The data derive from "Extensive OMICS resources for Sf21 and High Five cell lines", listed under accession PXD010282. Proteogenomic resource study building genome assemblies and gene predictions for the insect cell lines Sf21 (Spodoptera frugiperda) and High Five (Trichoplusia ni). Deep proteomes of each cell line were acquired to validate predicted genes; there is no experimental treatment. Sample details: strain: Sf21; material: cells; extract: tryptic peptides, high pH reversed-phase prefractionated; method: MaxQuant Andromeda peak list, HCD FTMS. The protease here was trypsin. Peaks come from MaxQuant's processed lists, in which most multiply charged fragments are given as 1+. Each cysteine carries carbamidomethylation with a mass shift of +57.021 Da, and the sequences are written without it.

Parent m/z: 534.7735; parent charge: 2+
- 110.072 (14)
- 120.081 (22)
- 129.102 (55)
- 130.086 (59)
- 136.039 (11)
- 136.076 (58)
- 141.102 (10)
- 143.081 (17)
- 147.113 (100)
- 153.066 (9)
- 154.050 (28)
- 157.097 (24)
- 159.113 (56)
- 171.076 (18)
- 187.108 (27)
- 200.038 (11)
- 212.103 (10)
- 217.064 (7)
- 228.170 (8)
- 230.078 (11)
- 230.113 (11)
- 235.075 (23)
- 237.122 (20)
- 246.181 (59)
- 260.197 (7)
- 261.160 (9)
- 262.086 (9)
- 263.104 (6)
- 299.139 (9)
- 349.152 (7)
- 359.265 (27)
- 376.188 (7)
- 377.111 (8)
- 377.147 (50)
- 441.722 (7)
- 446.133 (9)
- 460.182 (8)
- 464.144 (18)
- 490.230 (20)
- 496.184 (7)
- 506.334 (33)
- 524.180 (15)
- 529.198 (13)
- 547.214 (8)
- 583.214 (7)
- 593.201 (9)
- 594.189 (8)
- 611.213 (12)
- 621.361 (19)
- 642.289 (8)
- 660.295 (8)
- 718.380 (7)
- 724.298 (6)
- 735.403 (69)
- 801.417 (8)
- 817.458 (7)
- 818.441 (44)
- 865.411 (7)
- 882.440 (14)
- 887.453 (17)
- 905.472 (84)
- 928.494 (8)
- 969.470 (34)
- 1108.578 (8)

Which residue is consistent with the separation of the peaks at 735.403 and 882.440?
A difference of 147.037 is observed; it matches methionine (M) with oxidation, residue mass 147.035.

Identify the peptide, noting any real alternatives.
* VSM[Oxidation]NDFIVK | high, 99%

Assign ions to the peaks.
- 147.113: y1
- 246.181: y2
- 359.265: y3
- 506.334: y4
- 621.361: y5
- 735.403: y6
- 882.440: y7
- 441.722: y7++
- 969.470: y8
- 187.108: b2
- 129.102: y1-H2O
- 130.086: y1-NH3
- 228.170: y2-H2O
- 718.380: y6-NH3
- 818.441: y7-CH4SO
- 865.411: y7-NH3
- 905.472: y8-CH4SO
- 159.113: a2
- 217.064: SM[Oxidation]-H2O internal
- 230.078: ND internal
- 235.075: SM[Oxidation] internal
- 261.160: FI internal
- 262.086: M[Oxidation]N internal
- 263.104: DF internal
- 376.188: DFI internal
- 377.111: M[Oxidation]ND internal
- 377.147: NDF internal
- 464.144: SM[Oxidation]ND internal
- 490.230: NDFI internal
- 524.180: M[Oxidation]NDF internal
- 120.081: imm(F)

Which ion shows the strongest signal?
The ion y1 accounts for m/z 147.113: the last residue (K), charge 1+.